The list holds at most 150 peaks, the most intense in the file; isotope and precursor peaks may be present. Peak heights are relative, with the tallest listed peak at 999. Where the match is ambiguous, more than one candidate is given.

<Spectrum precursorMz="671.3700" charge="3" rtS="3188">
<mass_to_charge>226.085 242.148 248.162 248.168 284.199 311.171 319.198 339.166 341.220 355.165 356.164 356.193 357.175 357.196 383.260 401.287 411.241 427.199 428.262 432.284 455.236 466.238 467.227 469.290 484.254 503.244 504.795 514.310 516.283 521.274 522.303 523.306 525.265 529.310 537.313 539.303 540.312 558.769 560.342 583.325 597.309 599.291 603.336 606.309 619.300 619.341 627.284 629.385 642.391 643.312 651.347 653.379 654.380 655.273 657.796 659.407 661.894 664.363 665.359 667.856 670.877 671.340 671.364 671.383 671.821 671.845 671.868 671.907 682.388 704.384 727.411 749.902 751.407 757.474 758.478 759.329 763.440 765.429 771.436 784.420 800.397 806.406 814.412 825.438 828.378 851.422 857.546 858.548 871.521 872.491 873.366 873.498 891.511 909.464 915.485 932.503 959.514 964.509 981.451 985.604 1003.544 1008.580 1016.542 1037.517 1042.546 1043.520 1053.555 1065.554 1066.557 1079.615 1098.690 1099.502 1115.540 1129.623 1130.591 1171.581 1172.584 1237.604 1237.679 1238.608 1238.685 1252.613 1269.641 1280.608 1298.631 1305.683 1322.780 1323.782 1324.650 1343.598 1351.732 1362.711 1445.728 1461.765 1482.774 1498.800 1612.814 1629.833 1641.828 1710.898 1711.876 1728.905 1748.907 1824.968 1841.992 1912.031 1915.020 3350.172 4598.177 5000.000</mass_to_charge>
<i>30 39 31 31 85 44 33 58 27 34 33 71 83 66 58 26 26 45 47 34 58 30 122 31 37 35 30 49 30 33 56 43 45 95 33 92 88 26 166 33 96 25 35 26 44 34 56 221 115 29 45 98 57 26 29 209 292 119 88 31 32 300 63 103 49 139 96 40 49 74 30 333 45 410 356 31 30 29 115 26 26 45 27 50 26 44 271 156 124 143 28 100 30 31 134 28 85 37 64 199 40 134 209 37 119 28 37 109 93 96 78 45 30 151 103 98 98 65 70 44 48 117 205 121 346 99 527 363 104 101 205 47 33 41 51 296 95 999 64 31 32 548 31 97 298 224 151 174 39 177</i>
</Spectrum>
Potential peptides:
#1 VALVMFNSAAHNKPMLIR (confidence 99%)
Chemical formula: C90H150N26O22S2
Explained intensity: 31%
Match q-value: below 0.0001
Neutral mass: 2011.088 Da
Matched peaks:
* 1629.833 = y14
* 1728.905 = y15
* 757.474 = y6
* 749.902 = y13++
* 1841.992 = y16
* 1498.800 = y13
* 629.385 = y5
* 1351.732 = y12
* 915.485 = b9-H2O
* 1008.580 = y8
* 871.521 = y7
* 1824.968 = y16-NH3
* 1079.615 = y9
* 1612.814 = y14-NH3
* 284.199 = b3
* 1237.679 = y11
* 357.196 = internal-KPM
* 1237.604 = b12-H2O
* 383.260 = b4
* 514.310 = b5
* 1238.685 = y11 13C
* 806.406 = b15++
* 1238.608 = b12-H2O 13C
* 619.341 = y11++
* 1711.876 = y15-NH3
* 667.856 = y12-NH3++
* 1710.898 = y15-H2O
* 504.795 = y8++
* 401.287 = y3
Apparently also in the isolation window: QNLQVVVQIATK, 2+, precursor 670.90. Ions: y2 248.162, y3 319.198, b3 356.193, y4 432.284, b4 484.254, y5 560.342, b5 583.325, y6 659.407, b6 682.388, y7 758.478, y8 857.546, y9 985.604, y10 1098.690

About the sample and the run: Taxon: Adineta vaga. Experimental condition: material: whole animal soluble protein extract. Digestion was done with trypsin. Run on timsTOF Pro.